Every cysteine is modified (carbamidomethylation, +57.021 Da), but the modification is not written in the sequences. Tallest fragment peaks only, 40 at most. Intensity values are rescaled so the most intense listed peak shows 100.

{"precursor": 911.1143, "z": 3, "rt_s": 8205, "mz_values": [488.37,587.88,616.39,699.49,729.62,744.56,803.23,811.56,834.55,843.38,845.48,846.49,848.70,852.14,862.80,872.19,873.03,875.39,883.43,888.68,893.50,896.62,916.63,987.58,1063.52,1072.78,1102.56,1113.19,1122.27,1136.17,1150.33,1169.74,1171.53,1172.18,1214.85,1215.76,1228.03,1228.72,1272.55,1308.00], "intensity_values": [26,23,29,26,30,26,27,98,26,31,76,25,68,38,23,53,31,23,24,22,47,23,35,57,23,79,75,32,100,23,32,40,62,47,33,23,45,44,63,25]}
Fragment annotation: 587.88 = y11²⁺; 729.62 = b20³⁺; 834.55 = b15-H2O²⁺; 843.38 = b15²⁺ or b8-H2O; 848.70 = b23³⁺; 872.19 = b24³⁺; 1063.52 = y20-H2O²⁺; 1072.78 = y20²⁺; 1122.27 = y21²⁺; 1150.33 = b21²⁺; 1171.53 = y22²⁺; 1214.85 = b22²⁺; 1228.03 = y23²⁺; 1272.55 = b23²⁺; 1308.00 = b24²⁺
Best hit: YLIVVTDGHPLEGYKEPCGGLEDAV
How sure: 0.90
PTMs: only the fixed ones
Theoretical neutral mass: 2730.3211 Da
Intensity explained: 43%
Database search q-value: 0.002
Measured neutral mass: 2730.321 Da
Specificity: one end was not made by the enzyme

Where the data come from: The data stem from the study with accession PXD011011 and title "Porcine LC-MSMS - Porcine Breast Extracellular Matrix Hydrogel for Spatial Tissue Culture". Origin (species): Sus scrofa domesticus. Experimental condition: material: decellularized breast fatty tissue extracellular matrix. Protein digestion was performed with trypsin. Spectra were acquired on LTQ Orbitrap Elite. Fragments were measured at unit resolution, so match them within 0.5 m/z.